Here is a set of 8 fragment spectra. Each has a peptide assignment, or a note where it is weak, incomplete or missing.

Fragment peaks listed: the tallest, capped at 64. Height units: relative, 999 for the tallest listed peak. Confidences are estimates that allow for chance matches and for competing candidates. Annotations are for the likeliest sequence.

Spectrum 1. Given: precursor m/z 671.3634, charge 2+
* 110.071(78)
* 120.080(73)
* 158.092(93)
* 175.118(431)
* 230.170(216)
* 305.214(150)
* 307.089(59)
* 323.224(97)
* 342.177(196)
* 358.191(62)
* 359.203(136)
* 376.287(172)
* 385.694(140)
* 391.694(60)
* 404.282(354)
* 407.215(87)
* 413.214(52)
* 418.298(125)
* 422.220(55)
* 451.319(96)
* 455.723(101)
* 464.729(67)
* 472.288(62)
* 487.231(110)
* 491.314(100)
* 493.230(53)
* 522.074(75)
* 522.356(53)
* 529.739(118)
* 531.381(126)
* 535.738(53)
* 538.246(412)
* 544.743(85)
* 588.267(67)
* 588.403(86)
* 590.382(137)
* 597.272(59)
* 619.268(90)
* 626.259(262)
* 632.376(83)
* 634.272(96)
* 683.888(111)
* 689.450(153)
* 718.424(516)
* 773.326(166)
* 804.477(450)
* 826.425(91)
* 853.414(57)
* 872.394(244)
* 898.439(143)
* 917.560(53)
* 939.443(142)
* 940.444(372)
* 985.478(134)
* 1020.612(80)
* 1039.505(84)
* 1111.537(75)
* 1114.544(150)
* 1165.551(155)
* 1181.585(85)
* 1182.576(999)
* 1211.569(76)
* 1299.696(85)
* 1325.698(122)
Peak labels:
* 175.12 = y(1) +R
* 538.25 = y(4) +LTC[+45.9877]
* 404.28 = b(1) +[+304.2071]-V
* 491.31 = b(2) +S
* 590.38 = b(3) +V
* 689.45 = b(4) +V
* 804.48 = b(5) +D
* 917.56 = b(6) +L
* 158.09 = y(1)-NH3
* 307.09 = y(2)-NH3
* 376.29 = a(1)
* 305.21 = whole tag
Candidate: [+304.2071]-VSVVDLTC[+45.9877]R [0.90]

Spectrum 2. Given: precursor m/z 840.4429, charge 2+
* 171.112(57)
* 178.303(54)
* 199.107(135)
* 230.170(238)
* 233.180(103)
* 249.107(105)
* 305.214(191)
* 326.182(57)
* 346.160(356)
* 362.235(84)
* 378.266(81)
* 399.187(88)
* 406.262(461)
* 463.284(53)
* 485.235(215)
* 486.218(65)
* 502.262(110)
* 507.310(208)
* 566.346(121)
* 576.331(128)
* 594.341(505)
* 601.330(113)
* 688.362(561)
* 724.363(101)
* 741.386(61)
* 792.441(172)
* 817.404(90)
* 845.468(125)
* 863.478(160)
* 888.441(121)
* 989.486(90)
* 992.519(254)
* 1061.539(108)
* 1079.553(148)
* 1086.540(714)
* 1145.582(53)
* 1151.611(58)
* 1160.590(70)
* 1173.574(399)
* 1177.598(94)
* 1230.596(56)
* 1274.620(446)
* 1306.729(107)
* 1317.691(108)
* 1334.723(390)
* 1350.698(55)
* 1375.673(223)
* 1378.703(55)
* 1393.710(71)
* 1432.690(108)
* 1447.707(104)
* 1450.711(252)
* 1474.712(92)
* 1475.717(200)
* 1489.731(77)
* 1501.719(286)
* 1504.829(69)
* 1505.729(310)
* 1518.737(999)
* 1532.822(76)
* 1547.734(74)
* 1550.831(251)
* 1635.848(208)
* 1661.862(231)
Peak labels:
* 249.11 = y(2) +TE
* 346.16 = y(3) +P
* 502.26 = y(4) +R
* 601.33 = y(5) +V
* 688.36 = y(6) +S
* 817.40 = y(7) +E
* 888.44 = y(8) +A
* 989.49 = y(9) +T
* 1086.54 = y(10) +P
* 1173.57 = y(11) +S
* 1274.62 = y(12) +T
* 406.26 = b(1) +[TMTpro]-T
* 507.31 = b(2) +T
* 594.34 = b(3) +S
* 792.44 = b(5) +PT
* 863.48 = b(6) +A
* 992.52 = b(7) +E
* 1079.55 = b(8) +S
* 1334.72 = b(10) +VR
* 1532.82 = b(12) +PT
* 485.24 = y(4)-NH3
* 576.33 = b(3)-H2O
* 845.47 = b(6)-H2O
* 1061.54 = b(8)-H2O
* 1317.69 = b(10)-NH3
* 378.27 = a(1)
* 566.35 = a(3)
* 1306.73 = a(10)
* 1504.83 = a(12)
* 171.11 = internal PT-CO
* 199.11 = internal PT
* 399.19 = internal PTAE
* 486.22 = internal PTAES
* 305.21 = whole tag
Candidate: [TMTpro]-TTSPTAESVRPTE [0.99]
Mods: a TMTpro tag on the N-terminus | Calculated mass: 1678.8698 Da | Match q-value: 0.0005 | Order not shown by the fragments: none

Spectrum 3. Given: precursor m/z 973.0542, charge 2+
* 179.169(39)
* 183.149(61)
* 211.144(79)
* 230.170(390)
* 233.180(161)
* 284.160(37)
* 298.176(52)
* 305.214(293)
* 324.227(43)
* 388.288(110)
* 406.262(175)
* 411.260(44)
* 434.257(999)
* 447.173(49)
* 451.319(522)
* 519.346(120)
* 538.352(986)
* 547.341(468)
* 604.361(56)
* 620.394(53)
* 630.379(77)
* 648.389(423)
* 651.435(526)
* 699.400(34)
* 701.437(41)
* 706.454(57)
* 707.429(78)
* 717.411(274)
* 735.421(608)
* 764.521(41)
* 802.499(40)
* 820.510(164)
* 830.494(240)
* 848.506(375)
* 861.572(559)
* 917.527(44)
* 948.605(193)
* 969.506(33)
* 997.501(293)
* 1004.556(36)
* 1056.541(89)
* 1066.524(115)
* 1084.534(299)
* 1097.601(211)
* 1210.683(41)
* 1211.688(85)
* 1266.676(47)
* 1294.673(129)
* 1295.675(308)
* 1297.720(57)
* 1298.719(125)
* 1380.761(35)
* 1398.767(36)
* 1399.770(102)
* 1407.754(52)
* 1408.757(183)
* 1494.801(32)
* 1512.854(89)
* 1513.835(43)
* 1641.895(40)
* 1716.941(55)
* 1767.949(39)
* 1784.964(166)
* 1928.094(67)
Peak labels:
* 451.32 = y(1) +K[+304.2071]
* 538.35 = y(2) +S
* 651.44 = y(3) +I
* 764.52 = y(4) +I
* 861.57 = y(5) +P
* 948.61 = y(6) +S
* 1097.60 = y(7) +C[+45.9877]
* 1210.68 = y(8) +I
* 1297.72 = y(9) +S
* 1398.77 = y(10) +T
* 434.26 = b(1) +[+304.2071]-E
* 547.34 = b(2) +L
* 648.39 = b(3) +T
* 735.42 = b(4) +S
* 848.51 = b(5) +I
* 997.50 = b(6) +C[+45.9877]
* 1084.53 = b(7) +S
* 1294.67 = b(9) +PI
* 1407.75 = b(10) +I
* 1380.76 = y(10)-H2O
* 630.38 = b(3)-H2O
* 717.41 = b(4)-H2O
* 830.49 = b(5)-H2O
* 1066.52 = b(7)-H2O
* 406.26 = a(1)
* 519.35 = a(2)
* 620.39 = a(3)
* 707.43 = a(4)
* 820.51 = a(5)
* 969.51 = a(6)
* 1056.54 = a(7)
* 1266.68 = a(9)
* 183.15 = internal PI-CO
* 211.14 = internal PI
* 298.18 = internal SPI
* 324.23 = internal PII
* 411.26 = internal SPII
* 447.17 = internal IC[+45.9877]SP
* 305.21 = whole tag
Candidate: [+304.2071]-ELTSIC[+45.9877]SPIISK[+304.2071] [0.90]

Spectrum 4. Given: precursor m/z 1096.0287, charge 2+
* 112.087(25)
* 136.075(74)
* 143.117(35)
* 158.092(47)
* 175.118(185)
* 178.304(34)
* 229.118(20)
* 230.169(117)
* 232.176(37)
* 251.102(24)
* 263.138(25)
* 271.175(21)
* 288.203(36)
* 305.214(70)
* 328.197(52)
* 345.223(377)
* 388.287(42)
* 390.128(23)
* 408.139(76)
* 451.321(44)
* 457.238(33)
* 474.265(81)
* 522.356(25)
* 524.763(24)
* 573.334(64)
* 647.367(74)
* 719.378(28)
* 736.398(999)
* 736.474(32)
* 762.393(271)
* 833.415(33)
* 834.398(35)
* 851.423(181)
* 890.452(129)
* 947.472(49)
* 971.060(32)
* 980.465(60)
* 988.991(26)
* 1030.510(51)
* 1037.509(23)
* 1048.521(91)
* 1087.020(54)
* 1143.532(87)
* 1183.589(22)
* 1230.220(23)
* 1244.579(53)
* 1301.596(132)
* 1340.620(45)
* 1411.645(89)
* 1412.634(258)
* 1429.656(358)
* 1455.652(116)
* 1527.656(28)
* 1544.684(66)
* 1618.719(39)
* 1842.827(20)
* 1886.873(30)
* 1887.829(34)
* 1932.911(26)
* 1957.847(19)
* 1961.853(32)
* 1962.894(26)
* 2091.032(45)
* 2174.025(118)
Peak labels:
* 175.12 = y(1) +R
* 288.20 = y(2) +L
* 345.22 = y(3) +G
* 474.27 = y(4) +E
* 573.33 = y(5) +V
* 736.40 = y(6) +Y
* 851.42 = y(7) +D
* 980.47 = y(8) +E
* 1143.53 = y(9) +Y
* 1244.58 = y(10) +T
* 1301.60 = y(11) +G
* 1429.66 = y(12) +Q
* 1544.68 = y(13) +D
* 647.37 = b(2) +[TMTpro]-NK[Succinyl]
* 762.39 = b(3) +D
* 890.45 = b(4) +Q
* 947.47 = b(5) +G
* 1048.52 = b(6) +T
* 1340.62 = b(8) +YE
* 1455.65 = b(9) +D
* 1618.72 = b(10) +Y
* 158.09 = y(1)-NH3
* 271.18 = y(2)-NH3
* 328.20 = y(3)-NH3
* 457.24 = y(4)-NH3
* 719.38 = y(6)-NH3
* 833.42 = y(7)-H2O
* 834.40 = y(7)-NH3
* 1411.65 = y(12)-H2O
* 1412.63 = y(12)-NH3
* 1527.66 = y(13)-NH3
* 1030.51 = b(6)-H2O
* 1087.02 = precursor-H2O^2
* 229.12 = internal VE
* 263.14 = internal YV
* 390.13 = internal YED-H2O
* 408.14 = internal YED
* 112.09 = imm. R-NH3
* 136.08 = imm. Y
* 305.21 = whole tag
Candidate: [TMTpro]-NK[Succinyl]DQGTYEDYVEGLR [0.90]
Mods: a TMTpro tag on the N-terminus and succinylation on K2 | Calculated mass: 2190.0401 Da | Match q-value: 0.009 | Order not shown by the fragments: N1-K2

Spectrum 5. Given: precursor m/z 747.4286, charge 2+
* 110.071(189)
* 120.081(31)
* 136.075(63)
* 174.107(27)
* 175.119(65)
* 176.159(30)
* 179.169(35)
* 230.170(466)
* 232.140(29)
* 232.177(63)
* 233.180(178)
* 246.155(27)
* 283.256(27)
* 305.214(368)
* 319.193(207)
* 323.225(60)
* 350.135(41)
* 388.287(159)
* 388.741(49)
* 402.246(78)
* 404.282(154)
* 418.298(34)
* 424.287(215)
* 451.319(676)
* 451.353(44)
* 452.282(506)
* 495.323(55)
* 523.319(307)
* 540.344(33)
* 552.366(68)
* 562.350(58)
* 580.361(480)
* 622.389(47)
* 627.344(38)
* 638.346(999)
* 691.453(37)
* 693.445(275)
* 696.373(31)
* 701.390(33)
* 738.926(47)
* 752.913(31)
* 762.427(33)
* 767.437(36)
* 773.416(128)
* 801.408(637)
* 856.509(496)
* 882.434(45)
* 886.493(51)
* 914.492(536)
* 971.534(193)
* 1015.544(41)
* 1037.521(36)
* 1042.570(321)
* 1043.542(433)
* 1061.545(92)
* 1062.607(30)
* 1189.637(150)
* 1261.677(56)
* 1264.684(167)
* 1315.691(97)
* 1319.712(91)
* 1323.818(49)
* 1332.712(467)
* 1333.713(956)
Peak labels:
* 451.32 = y(1) +K[TMTpro]
* 580.36 = y(2) +E
* 693.45 = y(3) +I
* 856.51 = y(4) +Y
* 971.53 = y(5) +N[Deamidated]
* 1042.57 = y(6) +A
* 452.28 = b(1) +[TMTpro]-F
* 523.32 = b(2) +A
* 638.35 = b(3) +N[Deamidated]
* 801.41 = b(4) +Y
* 914.49 = b(5) +I
* 1043.54 = b(6) +E
* 562.35 = y(2)-H2O
* 424.29 = a(1)
* 495.32 = a(2)
* 773.42 = a(4)
* 886.49 = a(5)
* 1015.54 = a(6)
* 350.14 = internal AN[Deamidated]Y
* 120.08 = imm. F
* 136.08 = imm. Y
* 305.21 = whole tag
Candidate: [TMTpro]-FAN[Deamidated]YIEK[TMTpro] [0.99]
Mods: a TMTpro tag on the N-terminus, deamidation on N3 and a TMTpro tag on K7 | Calculated mass: 1492.8423 Da | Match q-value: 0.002 | Order not shown by the fragments: none

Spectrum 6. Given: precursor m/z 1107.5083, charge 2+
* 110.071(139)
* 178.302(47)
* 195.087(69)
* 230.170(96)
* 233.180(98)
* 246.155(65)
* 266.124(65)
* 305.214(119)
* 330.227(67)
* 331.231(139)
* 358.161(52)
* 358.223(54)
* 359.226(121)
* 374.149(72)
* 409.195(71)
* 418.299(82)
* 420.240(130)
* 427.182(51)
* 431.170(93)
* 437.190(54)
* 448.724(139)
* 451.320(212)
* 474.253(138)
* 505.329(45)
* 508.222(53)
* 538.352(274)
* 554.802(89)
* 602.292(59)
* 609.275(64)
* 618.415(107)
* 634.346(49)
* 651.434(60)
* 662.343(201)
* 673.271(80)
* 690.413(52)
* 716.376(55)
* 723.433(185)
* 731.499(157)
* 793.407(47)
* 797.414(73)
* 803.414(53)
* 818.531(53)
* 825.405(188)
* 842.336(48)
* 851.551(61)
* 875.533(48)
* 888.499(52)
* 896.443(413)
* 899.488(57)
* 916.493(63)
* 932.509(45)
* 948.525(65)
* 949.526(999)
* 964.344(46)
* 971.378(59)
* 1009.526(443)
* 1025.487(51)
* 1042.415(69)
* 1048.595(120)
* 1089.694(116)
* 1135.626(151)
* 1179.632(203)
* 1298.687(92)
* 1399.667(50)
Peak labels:
* 374.15 = y(3) +H[+15.9949]AM
* 431.17 = y(4) +G
* 673.27 = y(7) +GGQ
* 964.34 = y(10) +C[+45.9877]AA
* 420.24 = b(1) +[+304.2071]-D
* 662.34 = b(4) +GGQ
* 825.41 = b(5) +Y
* 896.44 = b(6) +A
* 1009.53 = b(7) +L
* 1179.63 = b(9) +VA
* 1399.67 = b(11) +AC[+45.9877]
* 634.35 = a(4)
* 797.41 = a(5)
* 110.07 = imm. H
* 305.21 = whole tag
Candidate: [+304.2071]-DGGQYALVAAC[+45.9877]AAGGQGH[+15.9949]AM [0.65]; else [+304.2071]-DGGQYALVAAC[+45.9877]AAGGQGHAM[+15.9949] [0.25]
The peaks do not settle the modification site.

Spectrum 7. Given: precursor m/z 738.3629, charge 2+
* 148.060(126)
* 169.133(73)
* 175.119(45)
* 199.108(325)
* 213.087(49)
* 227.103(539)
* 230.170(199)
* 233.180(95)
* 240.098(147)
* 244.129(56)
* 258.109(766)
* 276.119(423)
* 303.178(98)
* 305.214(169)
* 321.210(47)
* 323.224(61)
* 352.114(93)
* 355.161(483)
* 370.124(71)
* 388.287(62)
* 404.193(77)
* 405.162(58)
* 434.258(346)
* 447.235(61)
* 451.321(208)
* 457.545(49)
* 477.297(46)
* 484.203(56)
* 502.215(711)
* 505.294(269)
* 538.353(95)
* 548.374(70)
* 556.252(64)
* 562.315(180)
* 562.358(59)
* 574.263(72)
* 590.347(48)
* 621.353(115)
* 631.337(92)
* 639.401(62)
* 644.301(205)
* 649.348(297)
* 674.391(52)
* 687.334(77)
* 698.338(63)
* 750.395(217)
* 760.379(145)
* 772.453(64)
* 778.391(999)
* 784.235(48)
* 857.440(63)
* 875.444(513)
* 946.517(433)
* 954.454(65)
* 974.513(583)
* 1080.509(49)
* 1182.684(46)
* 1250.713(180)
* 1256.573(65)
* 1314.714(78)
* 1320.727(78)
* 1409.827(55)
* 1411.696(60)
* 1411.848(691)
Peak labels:
* 148.06 = y(1) +E
* 276.12 = y(2) +Q
* 405.16 = y(3) +E
* 502.22 = y(4) +P
* 698.34 = y(6) +PV
* 434.26 = b(1) +[TMTpro]-E
* 505.29 = b(2) +A
* 562.32 = b(3) +G
* 649.35 = b(4) +S
* 778.39 = b(5) +E
* 875.44 = b(6) +P
* 974.51 = b(7) +V
* 258.11 = y(2)-H2O
* 484.20 = y(4)-H2O
* 631.34 = b(4)-H2O
* 760.38 = b(5)-H2O
* 857.44 = b(6)-H2O
* 477.30 = a(2)
* 621.35 = a(4)
* 750.40 = a(5)
* 946.52 = a(7)
* 199.11 = internal EP-CO
* 227.10 = internal EP
* 355.16 = internal PEQ
* 305.21 = whole tag
Candidate: [TMTpro]-EAGSEPVPEQE [0.99]
Mods: a TMTpro tag on the N-terminus | Calculated mass: 1474.7112 Da | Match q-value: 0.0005 | Order not shown by the fragments: none

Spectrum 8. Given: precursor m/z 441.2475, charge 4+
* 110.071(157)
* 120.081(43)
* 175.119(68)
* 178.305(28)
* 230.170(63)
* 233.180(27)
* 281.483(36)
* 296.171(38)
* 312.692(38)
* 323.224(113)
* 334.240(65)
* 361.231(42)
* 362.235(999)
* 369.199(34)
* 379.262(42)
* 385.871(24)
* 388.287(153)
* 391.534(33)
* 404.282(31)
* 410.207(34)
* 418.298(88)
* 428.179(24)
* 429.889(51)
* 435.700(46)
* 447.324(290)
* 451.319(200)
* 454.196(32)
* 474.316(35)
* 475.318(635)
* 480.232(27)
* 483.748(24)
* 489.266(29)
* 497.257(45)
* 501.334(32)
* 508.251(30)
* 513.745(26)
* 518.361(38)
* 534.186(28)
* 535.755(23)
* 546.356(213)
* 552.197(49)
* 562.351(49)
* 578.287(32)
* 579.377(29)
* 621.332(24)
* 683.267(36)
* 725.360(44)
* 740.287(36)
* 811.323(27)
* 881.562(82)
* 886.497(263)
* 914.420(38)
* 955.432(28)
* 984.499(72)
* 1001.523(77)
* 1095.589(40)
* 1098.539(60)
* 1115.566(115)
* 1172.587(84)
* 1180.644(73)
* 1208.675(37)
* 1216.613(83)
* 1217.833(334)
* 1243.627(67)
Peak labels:
* 451.32 = y(1) +K[TMTpro]
* 579.38 = y(2) +Q
* 1001.52 = y(6)
* 1115.57 = y(7) +N
* 1216.61 = y(8) +T
* 362.24 = b(1) +[TMTpro]-G
* 475.32 = b(2) +I
* 546.36 = b(3) +A
* 914.42 = b(6) +TND[Cation:Ca]
* 562.35 = y(2)-NH3
* 984.50 = y(6)-NH3
* 1098.54 = y(7)-NH3
* 334.24 = a(1)
* 447.32 = a(2)
* 518.36 = a(3)
Candidate: [TMTpro]-GIATNDVGIQK[TMTpro] with a calcium ion in place of two protons (+37.947 Da); the site is not settled [0.90]

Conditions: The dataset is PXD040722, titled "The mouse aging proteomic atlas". Taxonomy: Mus musculus. Enzymatic digestion was performed using trypsin. Run on Orbitrap Fusion Lumos.